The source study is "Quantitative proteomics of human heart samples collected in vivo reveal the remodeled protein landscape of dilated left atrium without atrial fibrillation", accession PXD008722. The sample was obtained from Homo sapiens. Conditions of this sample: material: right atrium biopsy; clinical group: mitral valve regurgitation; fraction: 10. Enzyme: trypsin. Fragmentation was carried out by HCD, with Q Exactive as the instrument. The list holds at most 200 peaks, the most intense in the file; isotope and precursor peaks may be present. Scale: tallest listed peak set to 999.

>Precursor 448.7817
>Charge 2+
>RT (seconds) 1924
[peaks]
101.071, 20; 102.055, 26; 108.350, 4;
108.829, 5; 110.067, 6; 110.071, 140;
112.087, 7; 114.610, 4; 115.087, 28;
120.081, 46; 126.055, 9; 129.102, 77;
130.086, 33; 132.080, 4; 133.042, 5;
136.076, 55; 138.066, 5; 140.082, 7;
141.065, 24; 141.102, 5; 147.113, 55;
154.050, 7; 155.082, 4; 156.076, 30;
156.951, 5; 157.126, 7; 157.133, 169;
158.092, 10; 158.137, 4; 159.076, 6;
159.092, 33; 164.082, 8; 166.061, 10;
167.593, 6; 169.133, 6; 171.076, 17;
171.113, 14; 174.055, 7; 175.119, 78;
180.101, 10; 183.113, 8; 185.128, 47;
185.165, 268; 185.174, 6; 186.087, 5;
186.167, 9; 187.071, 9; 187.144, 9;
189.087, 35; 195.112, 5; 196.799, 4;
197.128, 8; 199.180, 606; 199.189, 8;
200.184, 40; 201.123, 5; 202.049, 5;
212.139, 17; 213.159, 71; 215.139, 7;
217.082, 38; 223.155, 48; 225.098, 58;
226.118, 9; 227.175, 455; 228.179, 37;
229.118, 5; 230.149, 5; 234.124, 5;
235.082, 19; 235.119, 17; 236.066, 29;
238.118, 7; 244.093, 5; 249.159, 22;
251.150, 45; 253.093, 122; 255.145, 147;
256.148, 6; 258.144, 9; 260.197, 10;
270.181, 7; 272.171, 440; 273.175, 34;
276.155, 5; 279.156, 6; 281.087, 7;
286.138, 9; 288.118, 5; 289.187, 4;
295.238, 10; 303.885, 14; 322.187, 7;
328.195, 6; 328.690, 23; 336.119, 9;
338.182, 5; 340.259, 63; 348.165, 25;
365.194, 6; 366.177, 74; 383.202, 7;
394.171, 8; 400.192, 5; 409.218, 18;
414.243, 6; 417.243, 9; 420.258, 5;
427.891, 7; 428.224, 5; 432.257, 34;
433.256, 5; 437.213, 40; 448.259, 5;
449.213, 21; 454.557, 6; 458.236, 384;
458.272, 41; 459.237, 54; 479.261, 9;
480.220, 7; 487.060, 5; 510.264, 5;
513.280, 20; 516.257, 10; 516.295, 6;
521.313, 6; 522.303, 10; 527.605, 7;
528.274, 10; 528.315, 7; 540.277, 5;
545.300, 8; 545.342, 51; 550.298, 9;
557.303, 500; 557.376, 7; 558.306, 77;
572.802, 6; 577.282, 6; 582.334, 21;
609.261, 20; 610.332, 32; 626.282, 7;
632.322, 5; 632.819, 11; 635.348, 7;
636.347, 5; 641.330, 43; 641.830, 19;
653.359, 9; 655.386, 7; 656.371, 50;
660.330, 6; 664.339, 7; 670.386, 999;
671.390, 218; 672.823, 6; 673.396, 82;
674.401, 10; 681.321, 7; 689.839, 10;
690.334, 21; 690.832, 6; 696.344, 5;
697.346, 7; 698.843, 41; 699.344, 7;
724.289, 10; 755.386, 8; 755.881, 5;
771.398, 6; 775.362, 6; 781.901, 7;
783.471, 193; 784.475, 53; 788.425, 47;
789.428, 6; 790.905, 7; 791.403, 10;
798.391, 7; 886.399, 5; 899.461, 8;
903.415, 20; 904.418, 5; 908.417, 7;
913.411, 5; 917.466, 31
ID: ILLVGEPR
Chance of being right: 99%
Modifications: none
Chemical formula: C41H73N11O11
Calculated mass: 895.5491 Da
Matched intensity: 64%
Organism: Homo sapiens
Peak labels: 102.055 imm(E), 112.087 imm(R-NH3), 158.092 y1-NH3, 159.076 internal GE-CO, 175.119 y1, 185.165 internal LV-CO, 186.167 internal LV-CO isotope, 187.071 internal GE, 199.180 a2, 200.184 a2 isotope, 213.159 internal LV, 227.175 b2, 228.179 b2 isotope, 255.145 y2-NH3, 256.148 y2-NH3 isotope, 270.181 internal LVG, 272.171 y2, 273.175 y2 isotope, 279.156 y5++, 286.138 internal VGE, 340.259 b3, 383.202 y3-H2O, 458.236 y4, 459.237 y4 isotope, 540.277 y5-NH3, 557.303 y5, 558.306 y5 isotope, 653.359 y6-NH3, 670.386 y6, 671.390 y6 isotope, 783.471 y7, 784.475 y7 isotope